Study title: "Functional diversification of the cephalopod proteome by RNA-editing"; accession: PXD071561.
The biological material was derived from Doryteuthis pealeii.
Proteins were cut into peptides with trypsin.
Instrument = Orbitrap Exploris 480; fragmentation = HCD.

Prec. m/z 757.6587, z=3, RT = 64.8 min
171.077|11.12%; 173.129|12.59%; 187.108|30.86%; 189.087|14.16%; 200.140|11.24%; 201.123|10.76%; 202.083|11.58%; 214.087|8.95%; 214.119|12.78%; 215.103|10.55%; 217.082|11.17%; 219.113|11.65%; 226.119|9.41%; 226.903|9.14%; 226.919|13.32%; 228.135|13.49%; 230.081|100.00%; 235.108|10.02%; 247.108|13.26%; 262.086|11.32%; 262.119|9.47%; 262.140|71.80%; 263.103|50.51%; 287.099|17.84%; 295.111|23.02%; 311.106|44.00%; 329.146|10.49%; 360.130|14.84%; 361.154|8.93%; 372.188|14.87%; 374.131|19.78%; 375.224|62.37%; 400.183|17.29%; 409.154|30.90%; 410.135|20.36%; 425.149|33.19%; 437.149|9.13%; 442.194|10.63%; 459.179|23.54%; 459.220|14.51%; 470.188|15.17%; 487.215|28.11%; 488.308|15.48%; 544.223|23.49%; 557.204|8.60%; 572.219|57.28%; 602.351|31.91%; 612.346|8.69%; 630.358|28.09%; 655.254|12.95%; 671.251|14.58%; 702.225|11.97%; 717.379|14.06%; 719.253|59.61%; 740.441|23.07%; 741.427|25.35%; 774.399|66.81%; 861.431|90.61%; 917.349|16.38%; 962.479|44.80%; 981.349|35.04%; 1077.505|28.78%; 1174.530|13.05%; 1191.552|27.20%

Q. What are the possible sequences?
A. YM[+15.9949]NFM[+15.9949]FDVNDTSGDNIIDK
Posterior probability: 99%

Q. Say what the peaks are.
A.
262.140 → y2+
375.224 → y3+
488.308 → y4+
602.351 → y5+
717.379 → y6+
774.399 → y7+
861.431 → y8+
962.479 → y9+
1077.505 → y10+
1191.552 → y11+
311.106 → b2+
425.149 → b3+
572.219 → b4+
719.253 → b5+
981.349 → b7+
1174.530 → y11-NH3+
247.108 → b2-CH4SO+
655.254 → b5-CH4SO+
702.225 → b5-NH3+
917.349 → b7-CH4SO+
544.223 → a4+
171.077 → int TS-H2O
187.108 → int DV-CO
189.087 → int TS
200.140 → int NI-CO
214.119 → int VN
215.103 → int DV
217.082 → int DT
228.135 → int NI
235.108 → int FD-CO
262.086 → int M[+15.9949]N
262.119 → int NF
263.103 → int FD
287.099 → int GDN
295.111 → int FM[+15.9949]
329.146 → int DVN
374.131 → int SGDN
400.183 → int GDNI
409.154 → int M[+15.9949]NF
410.135 → int M[+15.9949]FD
557.204 → int FM[+15.9949]FD

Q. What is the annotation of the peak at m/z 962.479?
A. m/z 962.479 is y9+: the last 9 residues (TSGDNIIDK), charge 1+.

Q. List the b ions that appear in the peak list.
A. b2, b3, b4, b5 and b7.

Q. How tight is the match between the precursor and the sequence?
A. Computed m/z 757.6575, giving +1.5 ppm error.

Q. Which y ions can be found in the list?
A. y2, y3, y4, y5, y6, y7, y8, y9, y10 and y11.